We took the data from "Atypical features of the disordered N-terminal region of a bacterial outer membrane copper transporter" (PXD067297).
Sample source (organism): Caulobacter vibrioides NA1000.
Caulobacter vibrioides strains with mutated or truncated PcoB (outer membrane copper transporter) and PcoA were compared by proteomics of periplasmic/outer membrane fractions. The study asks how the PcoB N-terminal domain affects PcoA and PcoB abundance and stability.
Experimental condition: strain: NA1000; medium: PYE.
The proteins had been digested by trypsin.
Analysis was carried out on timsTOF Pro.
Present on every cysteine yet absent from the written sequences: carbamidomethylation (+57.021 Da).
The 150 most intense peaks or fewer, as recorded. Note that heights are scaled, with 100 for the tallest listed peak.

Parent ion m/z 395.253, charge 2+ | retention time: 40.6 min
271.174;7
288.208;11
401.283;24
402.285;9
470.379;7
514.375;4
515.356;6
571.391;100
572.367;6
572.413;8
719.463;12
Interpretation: AFGILLR
Probability: 99%
Not ruled out: -
Molecular formula: C38H64N10O8 | Calculated mass: 788.4909 Da | Intensity explained: 80% | Cleavages seen: 4 of 6 | Protein match: Heme exporter protein B (ccmB, A0A0H3CG05)
Ions assigned:
288.208,y2
401.283,y3
514.375,y4
571.391,y5
271.174,y2-NH3
402.285,y3 iso1